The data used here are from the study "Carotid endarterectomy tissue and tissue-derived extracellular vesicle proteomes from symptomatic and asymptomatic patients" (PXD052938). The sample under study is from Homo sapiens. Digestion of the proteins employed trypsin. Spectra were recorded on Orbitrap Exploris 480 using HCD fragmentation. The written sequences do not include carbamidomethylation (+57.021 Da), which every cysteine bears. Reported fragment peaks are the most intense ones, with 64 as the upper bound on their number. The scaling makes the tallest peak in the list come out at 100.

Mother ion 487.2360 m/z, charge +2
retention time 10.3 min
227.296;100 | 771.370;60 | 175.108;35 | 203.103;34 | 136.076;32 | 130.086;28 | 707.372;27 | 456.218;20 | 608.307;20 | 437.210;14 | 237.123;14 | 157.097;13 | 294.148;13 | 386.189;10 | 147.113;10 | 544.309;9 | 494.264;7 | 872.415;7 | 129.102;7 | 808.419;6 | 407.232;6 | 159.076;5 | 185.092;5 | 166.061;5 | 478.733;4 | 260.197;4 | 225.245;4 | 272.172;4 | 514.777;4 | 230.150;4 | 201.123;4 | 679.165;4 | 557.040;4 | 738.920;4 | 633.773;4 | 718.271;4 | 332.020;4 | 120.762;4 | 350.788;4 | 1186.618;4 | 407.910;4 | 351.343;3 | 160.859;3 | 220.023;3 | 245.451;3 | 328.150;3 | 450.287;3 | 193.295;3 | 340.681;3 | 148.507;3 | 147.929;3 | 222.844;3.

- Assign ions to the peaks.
  771.37 (y(6)) | 175.11 (a(2)) | 203.10 (b(2)) | 136.08 (Imm-Y) | 130.09 (y(1)-NH3) | 707.37 (y(6)-CH4SO) | 608.31 (y(5)) | 294.15 (y(2)) | 386.19 (y(6)²⁺) | 147.11 (y(1)) | 544.31 (y(5)-CH4SO) | 494.26 (y(4)) | 872.42 (y(7)) | 129.10 (y(1)-H2O) | 808.42 (y(7)-CH4SO) | 407.23 (y(3)) | 185.09 (b(2)-H2O) | 230.15 (y(2)-CH4SO) | 201.12 (internal-SI)

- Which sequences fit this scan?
  TTYNSIM[+15.9949]K
Reliability: 0.99

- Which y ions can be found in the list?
  y1, y2, y3, y4, y5, y6 and y7.

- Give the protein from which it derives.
  Actin, alpha skeletal muscle (ACTA1, P68133), residues 279 to 286 (other genes whose proteins hold it: 3).